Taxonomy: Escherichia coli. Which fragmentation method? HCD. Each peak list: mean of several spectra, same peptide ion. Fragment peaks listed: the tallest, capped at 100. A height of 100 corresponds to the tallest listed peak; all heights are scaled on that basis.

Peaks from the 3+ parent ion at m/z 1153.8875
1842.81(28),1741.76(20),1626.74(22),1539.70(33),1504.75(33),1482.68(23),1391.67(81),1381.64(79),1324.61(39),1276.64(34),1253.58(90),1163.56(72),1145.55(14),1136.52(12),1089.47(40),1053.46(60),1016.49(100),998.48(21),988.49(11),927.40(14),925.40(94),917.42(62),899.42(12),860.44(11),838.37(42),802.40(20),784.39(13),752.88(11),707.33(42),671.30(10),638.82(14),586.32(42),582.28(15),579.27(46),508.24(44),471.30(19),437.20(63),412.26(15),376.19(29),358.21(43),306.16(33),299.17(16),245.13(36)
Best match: PFLLDSEDVFIDLLTDSGTGAVTQSMQAAMMR
Reliability: 0.99
Molecular formula: C149H239N37O51S3
Calculated mass: 3458.6408 Da
Explained intensity: 90%
Bond coverage: 27 of 31
From protein: Tryptophanase (tnaA, P0A853)
Position in protein: 38-69
Species: Escherichia coli
Stretches of unproven order: P1-F2, S6-E7, V22-T23, M31-R32
Fragment ions:
245.13 → b2
306.16 → y2
358.21 → b3
376.19 → internal FID
437.20 → y3
471.30 → b4
508.24 → y4
579.27 → y5
586.32 → b5
707.33 → y6
784.39 → b7-H2O
802.40 → b7
838.37 → y7
899.42 → b8-H2O
917.42 → b8
925.40 → y8
988.49 → a9
998.48 → b9-H2O
1016.49 → b9
1053.46 → y9
1145.55 → b10-H2O
1163.56 → b10
1253.58 → y11
1276.64 → b11
1324.61 → y12
1381.64 → y13
1391.67 → b12
1482.68 → y14
1504.75 → b13
1539.70 → y15
1626.74 → y16
1741.76 → y17
1842.81 → y18